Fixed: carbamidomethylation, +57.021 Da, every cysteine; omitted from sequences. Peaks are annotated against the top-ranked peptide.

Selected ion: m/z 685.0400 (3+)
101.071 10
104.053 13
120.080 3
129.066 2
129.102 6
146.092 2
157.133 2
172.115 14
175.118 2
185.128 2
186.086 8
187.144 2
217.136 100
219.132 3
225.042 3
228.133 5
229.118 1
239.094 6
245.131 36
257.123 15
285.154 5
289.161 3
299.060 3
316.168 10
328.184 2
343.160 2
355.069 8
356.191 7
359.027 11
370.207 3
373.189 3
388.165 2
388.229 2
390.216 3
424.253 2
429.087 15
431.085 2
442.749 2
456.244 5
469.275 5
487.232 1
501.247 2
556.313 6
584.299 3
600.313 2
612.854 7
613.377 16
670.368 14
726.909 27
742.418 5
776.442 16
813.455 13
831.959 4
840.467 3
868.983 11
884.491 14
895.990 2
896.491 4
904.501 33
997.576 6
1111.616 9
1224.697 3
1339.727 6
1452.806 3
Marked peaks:
y1 +R	175.118
y2 +N	289.161
y3 +V	388.229
y5 +PK	613.377
y6 +E	742.418
y7 +A	813.455
y8 +A	884.491
y8^2+	442.749
y9 +L	997.576
y10 +N	1111.616
y10^2+	556.313
y11 +I	1224.697
y11^2+	612.854
y12 +D	1339.727
y12^2+	670.368
y13 +L	1452.806
y13^2+	726.909
y14^2+ +V	776.442
y15^2+ +Q	840.467
y16^2+ +G	868.983
y17^2+ +A	904.501
b2 +MI	245.131
b3 +A	316.168
b4 +G	373.189
b5 +Q	501.247
b6 +V	600.313
y15-NH3^2+	831.959
y17-NH3^2+	895.990
a2	217.136
int. AG	129.066
int. IA-CO	157.133
int. IA	185.128
int. GQ	186.086
int. QV	228.133
int. LD	229.118
int. AGQ	257.123
int. GQV	285.154
int. VLD	328.184
int. DIN	343.160
int. AGQV	356.191
int. IAGQ	370.207
int. QVLD	456.244
imm(Q)	101.071
imm(M)	104.053
y17-NH3^2+ isotope	896.491
Top hit: MIAGQVLDINLAAEPKVNR as its M+1 isotope (0.90)
PTMs: none
Intensity explained: 82%
Backbone bonds with an ion: 16 of 18
Stretches of unproven order: M1-I2, P15-K16

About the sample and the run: Organism: Homo sapiens. Sample conditions: strain: K562; material: nuclei; treatment: UV crosslinking; dose: 0.4 J/cm2 UVC; extract: serial poly(A) RNA interactome capture; method: nanoLC-MS/MS Q Exactive Plus, data-dependent; fraction: strong anion exchange pH 8. The digestion used trypsin. Fragmentation mode: HCD.